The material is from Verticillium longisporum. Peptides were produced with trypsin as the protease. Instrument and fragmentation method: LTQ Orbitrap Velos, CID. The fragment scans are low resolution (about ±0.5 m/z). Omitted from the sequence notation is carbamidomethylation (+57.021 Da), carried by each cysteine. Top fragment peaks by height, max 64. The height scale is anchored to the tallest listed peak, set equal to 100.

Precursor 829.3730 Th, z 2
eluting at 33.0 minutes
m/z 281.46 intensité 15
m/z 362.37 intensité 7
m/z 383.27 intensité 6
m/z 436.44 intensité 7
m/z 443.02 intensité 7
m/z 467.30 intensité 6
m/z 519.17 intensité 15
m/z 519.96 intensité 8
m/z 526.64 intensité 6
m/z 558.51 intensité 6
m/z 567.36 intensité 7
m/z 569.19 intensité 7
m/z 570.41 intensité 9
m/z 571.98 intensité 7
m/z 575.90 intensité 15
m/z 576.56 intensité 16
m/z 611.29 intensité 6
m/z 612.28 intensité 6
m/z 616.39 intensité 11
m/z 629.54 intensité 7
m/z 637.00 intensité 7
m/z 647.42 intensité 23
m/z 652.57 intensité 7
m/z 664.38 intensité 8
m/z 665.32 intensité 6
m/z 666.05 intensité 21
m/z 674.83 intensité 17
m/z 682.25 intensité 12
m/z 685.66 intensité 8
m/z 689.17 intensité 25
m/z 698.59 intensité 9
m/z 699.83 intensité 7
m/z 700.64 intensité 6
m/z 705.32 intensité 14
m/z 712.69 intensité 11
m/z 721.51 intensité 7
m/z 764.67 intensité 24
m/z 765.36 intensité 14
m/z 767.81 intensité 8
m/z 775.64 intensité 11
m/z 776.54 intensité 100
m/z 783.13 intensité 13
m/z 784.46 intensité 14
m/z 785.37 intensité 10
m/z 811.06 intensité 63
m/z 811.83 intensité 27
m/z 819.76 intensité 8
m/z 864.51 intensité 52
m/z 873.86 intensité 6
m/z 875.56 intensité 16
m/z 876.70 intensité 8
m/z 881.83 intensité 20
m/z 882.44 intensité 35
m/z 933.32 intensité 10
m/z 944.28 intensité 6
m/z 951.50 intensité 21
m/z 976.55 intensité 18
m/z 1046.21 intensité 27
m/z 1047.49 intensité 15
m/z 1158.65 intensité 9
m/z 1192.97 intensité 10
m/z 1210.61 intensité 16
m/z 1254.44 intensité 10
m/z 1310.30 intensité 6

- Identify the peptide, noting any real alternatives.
  - TDACYATVSIGDAADK	0.99

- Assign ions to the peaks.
  519.17 y_5, 689.17 y_7 +IG, 776.54 y_8 +S, 875.56 y_9 +V, 976.55 y_10 +T, 1047.49 y_11 +A, 1210.61 y_12 +Y, 721.51 y_14(2+) +AC, 611.29 b_5, 682.25 b_6 +A, 783.13 b_7 +T, 882.44 b_8 +V, 1254.44 b_12, 664.38 b_6-H2O, 765.36 b_7-H2O, 864.51 b_8-H2O, 951.50 b_9-H2O, 876.70 y_9 iso1

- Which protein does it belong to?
  Survival protein SurE-like phosphatase/nucleotidase domain-containing protein (BN1708_011765, A0A0G4L3W7), residues 263 to 278 (other genes whose proteins hold it: 2).

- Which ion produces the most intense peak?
  m/z 776.54 corresponds to y_8, i.e. the last 8 residues (SIGDAADK), charge 1+.